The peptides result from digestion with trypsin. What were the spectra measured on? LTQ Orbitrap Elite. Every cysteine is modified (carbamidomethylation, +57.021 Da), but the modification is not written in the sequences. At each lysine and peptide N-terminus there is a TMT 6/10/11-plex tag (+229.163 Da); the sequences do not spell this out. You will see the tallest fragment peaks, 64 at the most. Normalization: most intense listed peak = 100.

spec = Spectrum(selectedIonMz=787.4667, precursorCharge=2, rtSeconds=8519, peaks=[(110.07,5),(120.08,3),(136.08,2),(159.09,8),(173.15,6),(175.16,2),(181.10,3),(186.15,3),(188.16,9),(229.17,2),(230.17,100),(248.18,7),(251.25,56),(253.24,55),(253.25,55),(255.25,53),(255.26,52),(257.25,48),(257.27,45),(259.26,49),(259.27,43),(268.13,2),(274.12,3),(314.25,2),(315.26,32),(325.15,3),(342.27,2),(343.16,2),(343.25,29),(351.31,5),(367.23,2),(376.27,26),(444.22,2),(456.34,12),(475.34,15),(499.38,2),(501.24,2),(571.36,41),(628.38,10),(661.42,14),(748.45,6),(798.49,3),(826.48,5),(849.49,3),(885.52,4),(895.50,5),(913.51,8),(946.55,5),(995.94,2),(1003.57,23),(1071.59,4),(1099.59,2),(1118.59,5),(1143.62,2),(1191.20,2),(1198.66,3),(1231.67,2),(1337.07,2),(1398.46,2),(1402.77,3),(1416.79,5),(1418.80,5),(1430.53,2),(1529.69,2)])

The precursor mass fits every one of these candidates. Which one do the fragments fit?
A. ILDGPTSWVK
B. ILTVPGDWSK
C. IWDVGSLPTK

A = ILDGPTSWVK.

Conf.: 0.99
Peaks accounted for: 159.09 is Imm-W; 230.17 is cleaved tag; 315.26 is a1; 343.16 is internal GPTS; 343.25 is b1; 376.27 is y1; 456.34 is b2; 475.34 is y2; 571.36 is b3; 628.38 is b4; 661.42 is y3; 748.45 is y4; 798.49 is a6; 826.48 is b6; 849.49 is y5; 885.52 is a7; 895.50 is b7-H2O; 913.51 is b7; 946.55 is y6; 1003.57 is y7; 1071.59 is a8; 1099.59 is b8; 1118.59 is y8; 1198.66 is b9; 1231.67 is y9